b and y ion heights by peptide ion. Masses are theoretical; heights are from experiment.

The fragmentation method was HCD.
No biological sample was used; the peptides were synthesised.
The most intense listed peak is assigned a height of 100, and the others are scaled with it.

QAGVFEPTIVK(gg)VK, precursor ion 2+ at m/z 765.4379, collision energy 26
147.113 10 y1
200.103 14 b2
246.181 4 y2
257.124 10 b3
356.193 15 b4
449.790 4 y7++
488.319 8 y3
503.261 5 b5
587.388 7 y4
587.845 3 y9++
632.304 11 b6
700.472 2 y5
729.357 2 b7
898.572 100 y7
1027.615 31 y8
1174.683 58 y9
1273.751 5 y10
1330.773 13 y11

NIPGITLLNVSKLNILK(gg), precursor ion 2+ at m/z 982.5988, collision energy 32
228.134 25 b2
261.156 100 y1
374.240 85 y2
382.208 7 b4
487.324 13 y3
601.367 13 y4
709.424 23 b7
842.546 12 y6
869.035 79 y15++
929.578 46 y7
1028.646 26 y8
1142.689 47 y9
1250.747 23 b12
1255.773 36 y10
1363.831 36 b13
1368.857 25 y11
1469.905 43 y12
1477.874 21 b14
1737.063 23 y15

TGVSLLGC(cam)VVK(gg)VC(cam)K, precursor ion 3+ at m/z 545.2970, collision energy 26
147.113 6 y1
159.076 25 b2
258.145 18 b3
307.143 14 y2
324.679 2 y4++
345.177 5 b4
374.213 8 y5++
406.212 14 y3
423.747 3 y6++
458.261 6 b5
503.762 6 y7++
532.273 28 y8++
571.345 5 b6
588.815 45 y9++
628.366 1 b7
645.357 22 y10++
648.350 27 y4
688.873 100 y11++
738.407 28 y12++
747.418 31 y5
766.918 19 y13++
788.397 4 b8
846.487 14 y6
887.466 4 b9
986.534 1 b10
1006.517 6 y7
1063.539 20 y8
1176.623 5 y9

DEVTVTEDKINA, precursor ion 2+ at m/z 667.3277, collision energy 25
204.098 25 y2
245.077 100 b2
317.182 2 y3
344.145 41 b3
445.193 34 b4
445.277 4 y4
495.759 2 y9++
509.240 1 b9++
544.261 8 b5
545.293 6 y10++
560.304 12 y5
622.804 3 b11++
645.309 6 b6
689.346 16 y6
774.352 3 b7
790.394 73 y7
889.463 27 y8
990.510 44 y9
1017.474 5 b9
1089.579 6 y10
1130.558 17 b10

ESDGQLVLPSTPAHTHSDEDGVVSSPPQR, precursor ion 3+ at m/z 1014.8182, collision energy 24
497.283 4 y4
517.189 4 b5
630.273 8 b6
671.347 3 y6
729.341 14 b7
770.416 3 y7
842.425 14 b8
874.403 2 y16++
879.426 1 b17++
926.505 5 y9
958.448 11 y18++
1001.461 1 b19++
1008.972 2 y19++
1041.532 1 y10
1052.488 3 y20++
1058.974 2 b20++
1101.015 100 y21++
1137.019 2 b22++
1157.557 49 y22++
1170.575 2 y11
1186.554 1 b23++
1207.091 22 y23++
1263.633 11 y24++
1372.634 1 y13

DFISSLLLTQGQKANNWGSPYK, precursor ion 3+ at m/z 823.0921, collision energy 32
147.113 13 y1
263.103 100 b2
310.176 5 y2
376.187 19 b3
407.229 56 y3
463.219 8 b4
494.261 11 y4
551.282 17 y5
663.335 3 b6
675.333 10 y12++
737.362 11 y6
739.363 10 y13++
776.419 8 b7
789.887 36 y14++
846.429 35 y15++
851.405 8 y7
902.971 38 y16++
959.513 16 y17++
965.448 19 y8
1003.029 24 y18++
1036.485 24 y9
1046.545 54 y19++
1103.087 14 y20++
1164.580 13 y10
1292.638 6 y11
1349.660 30 y12
1477.718 10 y13
1578.766 21 y14
1691.850 8 y15

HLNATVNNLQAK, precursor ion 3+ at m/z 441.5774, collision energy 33
147.113 37 y1
218.150 44 y2
251.150 100 b2
269.143 9 b5++
344.193 4 y6++
346.208 34 y3
365.193 57 b3
432.720 5 b8++
436.230 96 b4
444.251 12 y8++
459.293 40 y4
537.278 65 b5
573.336 41 y5
636.346 15 b6
687.378 89 y6
750.389 10 b7
786.447 15 y7
864.432 4 b8
887.495 2 y8

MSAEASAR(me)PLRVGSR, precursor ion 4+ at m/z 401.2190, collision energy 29
175.119 2 y1
219.080 2 b2
392.743 3 y7++
395.239 10 y11+++
418.241 2 y4
438.253 11 y12+++
461.932 36 y13+++
490.943 100 y14+++
556.836 1 y10++
592.355 3 y11++
656.876 3 y12++

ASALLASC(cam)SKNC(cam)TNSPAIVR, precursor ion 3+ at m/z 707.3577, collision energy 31
159.076 8 b2
175.119 22 y1
230.114 39 b3
274.187 12 y2
278.184 5 y5++
343.198 32 b4
387.271 5 y3
456.282 13 b5
458.309 4 y4
527.319 3 b6
555.361 42 y5
630.330 8 y11++
642.393 24 y6
673.846 16 y12++
753.861 25 y13++
756.436 27 y7
774.381 8 b8
797.377 62 y14++
832.896 100 y15++
857.484 24 y8
889.438 66 y16++
945.980 15 y17++
973.477 3 b19++
981.498 11 y18++
1017.515 23 y9
1103.551 3 b11
1131.557 39 y10
1259.652 5 y11
1346.685 6 y12

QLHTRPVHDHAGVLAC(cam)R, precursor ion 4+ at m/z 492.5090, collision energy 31
175.119 18 y1
242.150 2 b2
260.139 8 y4++
309.673 2 y5++
335.150 14 y2
406.187 77 y3
442.232 16 y8++
444.559 31 y12+++
450.566 3 b12+++
519.271 98 y4
521.283 3 b14+++
530.276 14 y14+++
542.786 6 b9++
568.275 4 y10++
575.962 37 y15+++
611.315 7 b10++
613.657 9 y16+++
618.339 22 y5
666.336 14 y12++
675.361 100 y6
746.398 29 y7

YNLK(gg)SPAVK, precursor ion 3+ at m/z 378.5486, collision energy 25
147.113 29 y1
207.639 35 y4++
246.181 25 y2
251.155 7 y5++
278.114 71 b2
317.171 13 b4++
317.218 21 y3
360.687 3 b5++
372.224 12 y6++
391.198 22 b3
414.271 100 y4
428.766 39 y7++
485.788 6 y8++
501.303 94 y5
633.336 3 b4
720.367 3 b5
743.441 14 y6
856.525 1 y7
888.457 1 b7

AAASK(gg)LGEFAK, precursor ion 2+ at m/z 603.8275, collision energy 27
143.081 48 b2
147.113 21 y1
214.119 22 b3
218.150 19 y2
301.151 9 b4
365.218 22 y3
453.756 16 y7++
494.261 12 y4
497.272 63 y8++
532.790 100 y9++
543.289 15 b5
551.282 84 y5
568.309 25 y10++
656.373 18 b6
664.366 89 y6
713.394 4 b7
842.437 12 b8
906.504 43 y7
989.505 10 b9
993.536 72 y8
1060.542 12 b10
1064.573 51 y9